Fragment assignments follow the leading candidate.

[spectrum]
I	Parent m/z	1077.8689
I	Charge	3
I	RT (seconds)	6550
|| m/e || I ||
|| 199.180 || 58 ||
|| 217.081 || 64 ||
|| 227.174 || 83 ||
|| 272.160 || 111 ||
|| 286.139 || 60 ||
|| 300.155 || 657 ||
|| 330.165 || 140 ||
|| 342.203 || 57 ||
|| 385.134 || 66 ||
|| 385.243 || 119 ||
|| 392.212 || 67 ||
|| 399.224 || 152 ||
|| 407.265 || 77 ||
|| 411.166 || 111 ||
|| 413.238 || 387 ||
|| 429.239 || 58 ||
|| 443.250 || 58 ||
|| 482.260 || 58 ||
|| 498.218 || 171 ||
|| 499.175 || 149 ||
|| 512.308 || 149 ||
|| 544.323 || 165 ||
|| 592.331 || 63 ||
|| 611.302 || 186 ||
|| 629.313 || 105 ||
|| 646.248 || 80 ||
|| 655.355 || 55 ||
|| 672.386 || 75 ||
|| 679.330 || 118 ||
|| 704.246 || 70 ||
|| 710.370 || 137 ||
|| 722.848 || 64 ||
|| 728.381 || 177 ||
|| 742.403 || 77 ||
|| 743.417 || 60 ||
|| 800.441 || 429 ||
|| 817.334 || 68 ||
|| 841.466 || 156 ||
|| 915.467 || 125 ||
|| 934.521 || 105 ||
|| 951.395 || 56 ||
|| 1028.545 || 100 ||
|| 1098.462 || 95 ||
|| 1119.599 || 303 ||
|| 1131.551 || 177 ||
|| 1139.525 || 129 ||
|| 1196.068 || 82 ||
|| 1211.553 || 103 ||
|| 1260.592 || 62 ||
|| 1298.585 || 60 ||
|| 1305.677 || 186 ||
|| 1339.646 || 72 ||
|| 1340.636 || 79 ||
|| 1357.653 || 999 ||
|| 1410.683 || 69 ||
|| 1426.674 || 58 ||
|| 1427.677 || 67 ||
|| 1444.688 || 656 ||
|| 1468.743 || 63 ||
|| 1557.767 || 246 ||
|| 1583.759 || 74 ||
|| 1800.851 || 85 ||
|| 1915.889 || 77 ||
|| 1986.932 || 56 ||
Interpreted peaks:
- 199.180: int II-CO
- 217.081: int SE
- 227.174: int II
- 272.160: a(3)
- 286.139: int LDG
- 300.155: b(3)
- 330.165: int SEL
- 342.203: int DII
- 385.243: a(4)
- 392.212: y(7)-NH3^2
- 407.265: y(3)
- 413.238: b(4)
- 443.250: int SELL
- 512.308: b(5)
- 544.323: y(4)
- 655.355: y(5)-NH3
- 672.386: y(5)
- 679.330: y(12)^2
- 710.370: b(7)-H2O
- 722.848: y(13)^2
- 728.381: b(7)
- 743.417: y(6)
- 800.441: y(7)
- 841.466: b(8)
- 915.467: y(8)
- 1028.545: y(9)
- 1131.551: y(10)
- 1139.525: y(21)^2
- 1196.068: y(22)^2
- 1260.592: y(11)
- 1339.646: y(12)-H2O
- 1340.636: y(12)-NH3
- 1357.653: y(12)
- 1426.674: y(13)-H2O
- 1427.677: y(13)-H2O 13C
- 1444.688: y(13)
- 1557.767: y(14)
- 1800.851: y(16)
- 1915.889: y(17)
- 1986.932: y(18)
Top candidate: ADIIVSELLGSFADNELSPECLDGAQHFLK
Match probability: 0.99
Alternative assignments: none close
PTMs: none
Molecular formula: C143H223N35O48S
Error: +1.3 ppm
Protein match: Protein arginine N-methyltransferase 5 (Prmt5, A6KGU5)
Organism: Rattus norvegicus
Observed mass: 3230.585 Da

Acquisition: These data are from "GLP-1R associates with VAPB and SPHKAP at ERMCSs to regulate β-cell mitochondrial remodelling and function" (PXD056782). Source organism: Rattus norvegicus. Sample details: material: beta cell line (insulinoma cells); extract: anti-FLAG co-immunoprecipitate, on-bead tryptic digest. Proteolytic enzyme: trypsin. Instrument = Q Exactive; fragmentation = HCD.